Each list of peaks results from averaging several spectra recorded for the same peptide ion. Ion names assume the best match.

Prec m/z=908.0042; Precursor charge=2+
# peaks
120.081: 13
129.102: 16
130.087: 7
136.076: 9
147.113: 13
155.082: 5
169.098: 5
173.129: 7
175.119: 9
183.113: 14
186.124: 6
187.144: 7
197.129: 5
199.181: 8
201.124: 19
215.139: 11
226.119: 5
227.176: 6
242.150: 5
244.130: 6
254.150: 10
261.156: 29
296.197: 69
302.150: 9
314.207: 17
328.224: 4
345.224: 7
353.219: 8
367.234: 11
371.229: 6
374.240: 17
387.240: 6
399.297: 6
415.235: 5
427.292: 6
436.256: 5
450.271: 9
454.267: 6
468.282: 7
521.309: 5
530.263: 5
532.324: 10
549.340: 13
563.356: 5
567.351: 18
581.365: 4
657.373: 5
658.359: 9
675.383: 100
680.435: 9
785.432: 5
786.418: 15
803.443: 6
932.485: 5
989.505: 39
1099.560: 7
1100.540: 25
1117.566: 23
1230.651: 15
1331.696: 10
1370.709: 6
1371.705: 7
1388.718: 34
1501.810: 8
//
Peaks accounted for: 147.113 [y1+ +K]; 261.156 [y2+ +N]; 374.240 [y3+ +I]; 521.309 [y4+ +F]; 675.383 [y6+ +PG]; 803.443 [y7+ +Q]; 932.485 [y8+ +E]; 989.505 [y9+ +G]; 1117.566 [y10+ +Q]; 1230.651 [y11+ +I]; 1331.696 [y12+ +T]; 1388.718 [y13+ +G]; 1501.810 [y14+ +L]; 201.124 [b2+ +VT]; 314.207 [b3+ +I]; 427.292 [b4+ +L]; 129.102 [y1-H2O+]; 130.087 [y1-NH3+]; 244.130 [y2-NH3+]; 658.359 [y6-NH3+]; 786.418 [y7-NH3+]; 1099.560 [y10-H2O+]; 1100.540 [y10-NH3+]; 1370.709 [y13-H2O+]; 183.113 [b2-H2O+]; 296.197 [b3-H2O+]; 567.351 [b6-H2O+]; 680.435 [b7-H2O+]; 173.129 [a2+]; 399.297 [a4+]; 155.082 [internal PG]; 187.144 [internal TI-CO]; 197.129 [internal TI-H2O]; 199.181 [internal IL-CO]; 215.139 [internal TI]; 226.119 [internal QP]; 227.176 [internal IL]; 242.150 [internal IQ]; 302.150 [internal PGF]; 328.224 [internal TIL]; 415.235 [internal PGFI]; 120.081 [F immonium]; 1371.705 [y13-H2O+ isotope]
Match: VTILGTIQGEQPGFINK [0.99]
Formula: C82H135N21O25
Residues whose order the peaks leave open: V1-T2, P12-G13

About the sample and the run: The specimen is from Escherichia coli. Tandem mass spectra were obtained by HCD.